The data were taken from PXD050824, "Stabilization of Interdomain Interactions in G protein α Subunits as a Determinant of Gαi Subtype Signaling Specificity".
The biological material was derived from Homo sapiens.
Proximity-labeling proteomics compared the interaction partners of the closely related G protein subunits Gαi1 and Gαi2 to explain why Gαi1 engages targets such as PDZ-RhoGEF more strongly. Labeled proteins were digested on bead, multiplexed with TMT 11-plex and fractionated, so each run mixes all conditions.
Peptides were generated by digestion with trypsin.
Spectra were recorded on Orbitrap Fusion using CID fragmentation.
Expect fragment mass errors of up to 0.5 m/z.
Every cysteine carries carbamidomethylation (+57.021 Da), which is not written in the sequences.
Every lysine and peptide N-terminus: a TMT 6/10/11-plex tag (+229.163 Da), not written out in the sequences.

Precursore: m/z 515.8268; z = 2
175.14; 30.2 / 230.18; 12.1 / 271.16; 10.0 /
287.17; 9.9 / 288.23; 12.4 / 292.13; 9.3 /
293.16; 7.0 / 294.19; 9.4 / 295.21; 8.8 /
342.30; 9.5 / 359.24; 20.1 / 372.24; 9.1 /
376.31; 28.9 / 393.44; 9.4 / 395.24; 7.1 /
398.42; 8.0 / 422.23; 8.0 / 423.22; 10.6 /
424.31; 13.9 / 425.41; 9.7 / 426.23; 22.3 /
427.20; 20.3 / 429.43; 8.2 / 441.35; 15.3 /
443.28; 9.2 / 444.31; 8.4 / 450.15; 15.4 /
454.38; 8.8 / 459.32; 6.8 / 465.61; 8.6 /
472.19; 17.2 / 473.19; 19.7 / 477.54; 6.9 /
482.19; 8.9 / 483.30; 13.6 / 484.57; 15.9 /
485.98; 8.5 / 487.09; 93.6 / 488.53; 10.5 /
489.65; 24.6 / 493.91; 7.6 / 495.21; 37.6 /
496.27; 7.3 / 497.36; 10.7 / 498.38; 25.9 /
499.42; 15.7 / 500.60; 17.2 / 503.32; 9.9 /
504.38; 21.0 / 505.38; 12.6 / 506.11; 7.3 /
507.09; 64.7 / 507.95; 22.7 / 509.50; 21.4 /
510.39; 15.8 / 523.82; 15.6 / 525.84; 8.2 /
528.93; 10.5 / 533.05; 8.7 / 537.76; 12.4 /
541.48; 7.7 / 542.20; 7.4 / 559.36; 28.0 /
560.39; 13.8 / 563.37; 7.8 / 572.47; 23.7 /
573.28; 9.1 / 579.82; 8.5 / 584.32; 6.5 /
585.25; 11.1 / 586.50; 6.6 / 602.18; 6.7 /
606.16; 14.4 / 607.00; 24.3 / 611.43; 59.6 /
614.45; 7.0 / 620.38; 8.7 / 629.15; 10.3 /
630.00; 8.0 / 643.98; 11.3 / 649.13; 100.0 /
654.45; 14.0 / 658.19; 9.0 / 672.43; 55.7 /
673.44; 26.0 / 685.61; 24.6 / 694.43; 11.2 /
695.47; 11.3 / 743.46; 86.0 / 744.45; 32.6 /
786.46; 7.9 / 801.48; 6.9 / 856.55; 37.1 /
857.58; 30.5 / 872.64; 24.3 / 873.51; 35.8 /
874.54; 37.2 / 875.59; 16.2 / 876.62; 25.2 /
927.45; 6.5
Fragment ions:
175.14	y_1
288.23	y_2
559.36	y_5
672.43	y_6
359.24	b_1
743.46	b_5
856.55	b_6
541.48	y_5-H2O
654.45	y_6-H2O
454.38	b_2-H2O
271.16	y_2-NH3 or y_5-H2O 2+
507.09	prec-H2O 2+
560.39	y_5 iso1
673.44	y_6 iso1
744.45	b_5 iso1
Candidate peptides:
* ELTLGLR, doubtful, 25%
* EIASLIR, doubtful, 20%
* ELSIAIR, doubtful, 5%
* another sequence or form, tentative, 50%
Another sequence also explains some of the peaks.